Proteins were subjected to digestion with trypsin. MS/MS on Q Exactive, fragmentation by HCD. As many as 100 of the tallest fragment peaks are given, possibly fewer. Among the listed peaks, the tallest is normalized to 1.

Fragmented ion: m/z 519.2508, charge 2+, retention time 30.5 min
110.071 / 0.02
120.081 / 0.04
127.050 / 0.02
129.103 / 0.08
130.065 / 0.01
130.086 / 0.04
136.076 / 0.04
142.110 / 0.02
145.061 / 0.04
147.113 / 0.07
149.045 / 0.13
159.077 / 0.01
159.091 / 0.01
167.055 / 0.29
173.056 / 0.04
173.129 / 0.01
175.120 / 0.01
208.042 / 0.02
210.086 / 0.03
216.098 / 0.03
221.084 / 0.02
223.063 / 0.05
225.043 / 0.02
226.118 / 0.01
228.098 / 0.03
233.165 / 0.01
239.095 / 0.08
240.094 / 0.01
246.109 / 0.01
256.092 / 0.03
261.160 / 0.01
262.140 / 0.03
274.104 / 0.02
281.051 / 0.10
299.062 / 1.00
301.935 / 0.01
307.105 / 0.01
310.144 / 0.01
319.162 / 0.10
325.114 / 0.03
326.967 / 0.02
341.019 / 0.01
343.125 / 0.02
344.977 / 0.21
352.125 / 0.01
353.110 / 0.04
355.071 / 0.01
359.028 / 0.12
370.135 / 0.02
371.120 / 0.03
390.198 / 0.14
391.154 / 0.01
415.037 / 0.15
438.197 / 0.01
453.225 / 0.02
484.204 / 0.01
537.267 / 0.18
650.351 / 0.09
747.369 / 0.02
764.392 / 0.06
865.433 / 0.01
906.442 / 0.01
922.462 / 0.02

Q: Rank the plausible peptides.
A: {"N[Deamidated]GTNLFAGDK": "99%"}

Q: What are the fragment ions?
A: 120.081 (imm F); 129.103 (y1-H2O); 130.086 (y1-NH3); 145.061 (a2); 147.113 (y1); 173.056 (b2); 246.109 (a3); 256.092 (b3-H2O); 262.140 (y2); 274.104 (b3); 319.162 (y3); 370.135 (b4-H2O); 371.120 (b4-NH3); 390.198 (y4); 453.225 (y9-NH3²⁺); 484.204 (b5-NH3); 537.267 (y5); 650.351 (y6); 747.369 (y7-NH3); 764.392 (y7); 922.462 (y9)

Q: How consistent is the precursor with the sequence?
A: The deviation from the calculated m/z of 519.2485 is +4.3 ppm.